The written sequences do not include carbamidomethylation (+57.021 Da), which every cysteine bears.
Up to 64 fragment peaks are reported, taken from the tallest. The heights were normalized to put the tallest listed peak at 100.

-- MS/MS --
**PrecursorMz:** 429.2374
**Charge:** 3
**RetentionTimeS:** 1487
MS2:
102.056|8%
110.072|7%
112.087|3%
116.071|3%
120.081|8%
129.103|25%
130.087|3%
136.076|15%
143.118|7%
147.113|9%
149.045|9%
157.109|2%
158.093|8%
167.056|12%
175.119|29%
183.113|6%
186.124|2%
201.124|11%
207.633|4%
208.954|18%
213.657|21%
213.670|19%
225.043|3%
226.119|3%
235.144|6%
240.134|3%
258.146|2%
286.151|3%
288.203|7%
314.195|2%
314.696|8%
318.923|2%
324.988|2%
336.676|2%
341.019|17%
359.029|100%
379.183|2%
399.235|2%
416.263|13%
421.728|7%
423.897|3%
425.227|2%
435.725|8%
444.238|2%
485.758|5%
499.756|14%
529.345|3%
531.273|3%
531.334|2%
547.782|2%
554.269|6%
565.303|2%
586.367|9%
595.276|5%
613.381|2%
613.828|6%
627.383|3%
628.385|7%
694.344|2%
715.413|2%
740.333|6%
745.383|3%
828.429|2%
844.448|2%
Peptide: RREEEGIQLR [50%] or RREEEGLQLR [50%]
These differ only by I and L, which have the same mass.
Ion assignments, assuming the first:
m/z 175.12: y(1)
m/z 499.76: b(8)²⁺
m/z 416.26: y(3)
m/z 586.37: y(5)
m/z 158.09: y(1)-NH3
m/z 435.73: b(7)²⁺
m/z 102.06: Imm-E
m/z 288.20: y(2)
m/z 740.33: b(6)-NH3
m/z 554.27: b(4)-NH3
m/z 286.15: b(4)²⁺
m/z 112.09: Imm-R-NH3
m/z 529.35: y(4)
m/z 565.30: y(9)²⁺
m/z 157.11: b(2)²⁺
m/z 547.78: b(9)-NH3²⁺
m/z 379.18: b(6)²⁺
m/z 399.24: y(3)-NH3
m/z 715.41: y(6)
m/z 844.45: y(7)
m/z 425.23: b(3)-NH3

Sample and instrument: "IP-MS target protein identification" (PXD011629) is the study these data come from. Sample details: material: SDS-PAGE gel band of immunoprecipitate; treatment: immunoprecipitation with monoclonal antibody; extract: antibody pull-down, in-gel digest. Protease used: trypsin. Precursors were fragmented using HCD.